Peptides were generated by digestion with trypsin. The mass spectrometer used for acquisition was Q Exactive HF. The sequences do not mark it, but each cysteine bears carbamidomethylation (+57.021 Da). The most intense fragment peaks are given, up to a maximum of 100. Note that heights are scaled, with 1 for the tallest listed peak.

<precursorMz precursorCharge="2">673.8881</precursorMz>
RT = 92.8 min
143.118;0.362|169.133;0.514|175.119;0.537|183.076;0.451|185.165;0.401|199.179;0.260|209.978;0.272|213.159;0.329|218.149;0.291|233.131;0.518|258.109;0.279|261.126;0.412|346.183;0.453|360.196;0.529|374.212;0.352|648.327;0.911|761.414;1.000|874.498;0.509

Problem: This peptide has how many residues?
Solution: Its length is 12 residues.

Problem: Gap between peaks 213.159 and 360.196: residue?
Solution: Gap: 147.037 | Match: methionine (M) with oxidation | Residue mass: 147.035

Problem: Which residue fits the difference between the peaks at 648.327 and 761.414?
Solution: Gap 113.087: leucine or isoleucine (L/I), residue mass 113.084.

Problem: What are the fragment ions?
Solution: y1 175.119, y6 648.327, y7 761.414, y8 874.498, b2 213.159, b3 360.196, a2 185.165, int LM[+15.9949]-28 233.131, int LM[+15.9949] 261.126, int LM[+15.9949]L 374.212

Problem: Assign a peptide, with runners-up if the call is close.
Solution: VLM[+15.9949]LLLGESSIR (confidence 0.99)

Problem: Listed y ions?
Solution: y1, y6, y7 and y8.

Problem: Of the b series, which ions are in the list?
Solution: b2 and b3.

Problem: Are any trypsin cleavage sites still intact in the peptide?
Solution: The peptide contains none.